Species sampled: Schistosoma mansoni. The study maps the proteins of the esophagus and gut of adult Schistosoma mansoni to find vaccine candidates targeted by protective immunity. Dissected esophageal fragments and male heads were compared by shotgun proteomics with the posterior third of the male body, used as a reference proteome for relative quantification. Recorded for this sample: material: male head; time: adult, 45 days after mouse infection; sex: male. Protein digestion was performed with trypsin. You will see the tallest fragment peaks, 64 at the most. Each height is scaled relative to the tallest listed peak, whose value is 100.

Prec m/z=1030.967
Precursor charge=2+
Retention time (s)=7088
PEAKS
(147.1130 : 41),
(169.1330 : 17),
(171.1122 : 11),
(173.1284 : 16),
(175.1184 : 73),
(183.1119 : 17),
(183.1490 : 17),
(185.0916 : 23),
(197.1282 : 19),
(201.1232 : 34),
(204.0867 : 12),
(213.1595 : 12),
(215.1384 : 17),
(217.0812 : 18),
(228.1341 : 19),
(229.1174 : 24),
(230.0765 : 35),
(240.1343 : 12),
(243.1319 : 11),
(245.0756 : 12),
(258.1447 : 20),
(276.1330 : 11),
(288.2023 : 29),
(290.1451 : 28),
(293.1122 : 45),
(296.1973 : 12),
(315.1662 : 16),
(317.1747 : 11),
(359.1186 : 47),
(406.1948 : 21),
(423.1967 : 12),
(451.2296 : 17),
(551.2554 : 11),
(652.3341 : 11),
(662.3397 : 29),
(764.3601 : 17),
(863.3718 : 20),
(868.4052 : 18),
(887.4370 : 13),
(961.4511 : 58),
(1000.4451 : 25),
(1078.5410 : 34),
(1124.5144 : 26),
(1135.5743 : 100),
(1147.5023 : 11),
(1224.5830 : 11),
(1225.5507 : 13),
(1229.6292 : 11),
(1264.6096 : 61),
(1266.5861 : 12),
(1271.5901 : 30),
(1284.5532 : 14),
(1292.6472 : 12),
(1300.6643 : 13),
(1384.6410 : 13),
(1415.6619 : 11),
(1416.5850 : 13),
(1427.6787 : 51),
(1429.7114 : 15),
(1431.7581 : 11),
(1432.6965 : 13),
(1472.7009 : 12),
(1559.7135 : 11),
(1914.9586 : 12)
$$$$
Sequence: NDEFQYEGPLSENVTYR
ID confidence: firm, 99%
Calculated mass: 2059.9123 Da
Bonds covered: 9 of 16
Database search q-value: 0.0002
From protein: PDZ domain-containing protein (A0A5K4F5C9)
Protein positions: 207-223
Taxon: Schistosoma mansoni
Order taken from the database: N1-D2, F4-Q5, P9-L10, S11-E12, N13-Y16
Assignments: 175.1184 [y1], 230.0765 [b2], 315.1662 [internal NVT], 359.1186 [b3], 652.3341 [y5], 764.3601 [y6-NH3], 868.4052 [y7], 1078.5410 [y9], 1135.5743 [y10], 1264.6096 [y11], 1427.6787 [y12]